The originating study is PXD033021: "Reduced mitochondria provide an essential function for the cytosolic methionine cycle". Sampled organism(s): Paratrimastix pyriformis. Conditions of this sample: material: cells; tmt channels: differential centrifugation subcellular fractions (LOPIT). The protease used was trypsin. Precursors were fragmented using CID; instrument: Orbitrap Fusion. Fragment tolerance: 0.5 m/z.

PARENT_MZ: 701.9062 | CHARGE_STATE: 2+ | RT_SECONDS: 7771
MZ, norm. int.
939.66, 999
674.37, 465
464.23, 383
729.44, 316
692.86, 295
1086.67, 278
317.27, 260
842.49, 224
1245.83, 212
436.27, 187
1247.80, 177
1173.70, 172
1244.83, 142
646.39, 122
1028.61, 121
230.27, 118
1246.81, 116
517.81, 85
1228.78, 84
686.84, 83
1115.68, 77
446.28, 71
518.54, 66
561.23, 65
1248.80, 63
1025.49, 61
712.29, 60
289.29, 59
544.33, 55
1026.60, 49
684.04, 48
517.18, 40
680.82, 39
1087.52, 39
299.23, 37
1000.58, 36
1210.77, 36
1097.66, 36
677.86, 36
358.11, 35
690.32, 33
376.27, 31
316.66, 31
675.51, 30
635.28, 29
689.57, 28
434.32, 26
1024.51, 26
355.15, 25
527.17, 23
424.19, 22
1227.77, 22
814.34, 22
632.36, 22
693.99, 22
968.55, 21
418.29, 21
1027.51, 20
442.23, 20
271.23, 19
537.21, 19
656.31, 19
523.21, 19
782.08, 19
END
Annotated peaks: y2-NH3 271.23; a1 289.29; b1 317.27; a2 436.27; b2-H2O 446.28; b2 464.23; y5 632.36; a4 646.39; b4 674.37; b4 isotope 675.51; parent-H2O^2+ 692.86; y6 729.44; y7 or b6 842.49; y8 939.66; a7 1000.58; b7 1028.61; y9 1086.67; y9 isotope 1087.52; b8-H2O 1097.66; b8 1115.68; b9-H2O 1210.77; b9 1228.78
Peptide candidates: {"[TMT6plex]-SFPIPAWSLR": "almost certain"}
Formula: C65[13C]4H104N15[15N]O15; Calculated mass: 1401.7972 Da; Mass error: +0.5 ppm; Protein's organism: Paratrimastix pyriformis; Observed mass: 1401.798 Da; Stretches of unproven order: P3-I4, A6-W7